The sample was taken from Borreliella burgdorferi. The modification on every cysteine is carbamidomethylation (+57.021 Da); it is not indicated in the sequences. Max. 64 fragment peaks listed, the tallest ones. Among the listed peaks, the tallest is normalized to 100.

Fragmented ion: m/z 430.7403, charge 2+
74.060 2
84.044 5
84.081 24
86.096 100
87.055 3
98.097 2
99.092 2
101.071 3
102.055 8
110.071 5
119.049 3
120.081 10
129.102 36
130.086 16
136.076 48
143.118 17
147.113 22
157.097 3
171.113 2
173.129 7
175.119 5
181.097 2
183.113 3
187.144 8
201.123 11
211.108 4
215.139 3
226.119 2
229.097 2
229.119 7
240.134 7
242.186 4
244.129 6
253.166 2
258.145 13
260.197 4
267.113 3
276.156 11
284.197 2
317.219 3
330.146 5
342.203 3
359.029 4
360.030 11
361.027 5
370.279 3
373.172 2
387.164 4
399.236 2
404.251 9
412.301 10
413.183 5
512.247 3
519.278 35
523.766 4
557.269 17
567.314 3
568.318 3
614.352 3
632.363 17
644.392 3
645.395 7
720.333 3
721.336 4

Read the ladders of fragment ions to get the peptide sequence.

Precursor at m/z 430.7403 and 2+, hence neutral mass 859.466 Da.

The y-ion series, read from the C-terminus, with a start of 19.018 (water plus a proton):
y1 147.113: +128.095 = K
y2 276.156: +129.043 = E
y3 404.251: +128.095 = K
y4 519.278: +115.027 = tentatively D
y5 632.363: +113.085 = L/I
Gap from the last y ion to MH+: 228.11 = tentatively D + L/I, or E + V, or M + P, order unknown

b ladder, read from the N-terminal end, beginning with a proton (1.007):
b2 229.119: +228.112 = tentatively D + L/I, or E + V, or M + P, order unknown
b3 342.203: +113.084 = L/I

Combined: {228.112}L{115.027}KEK. These steps give only the mass of each gap. Leu and Ile weigh the same, so both are written L.

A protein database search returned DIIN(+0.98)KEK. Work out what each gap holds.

228.112 = DI (calculated 228.111)
115.027 = N(+0.98) (calculated 115.027)
The whole peptide comes to 859.465 Da, against 859.466 measured.

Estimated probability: 99%
Peak identities: imm L/I at 86.096, y1-H2O at 129.102, y4 at 519.278, imm K-NH3 at 84.081, y1 at 147.113, y5 at 632.363, y1-NH3 at 130.086, y2-H2O at 258.145, y2 at 276.156, a2 at 201.123, y3 at 404.251, imm E at 102.055, b2 at 229.119, internal N(+0.98)K at 244.129, imm E-H2O at 84.044, b2-H2O at 211.108, b3 at 342.203, b5-H2O at 567.314, y5-H2O at 614.352, internal N(+0.98)KE at 373.172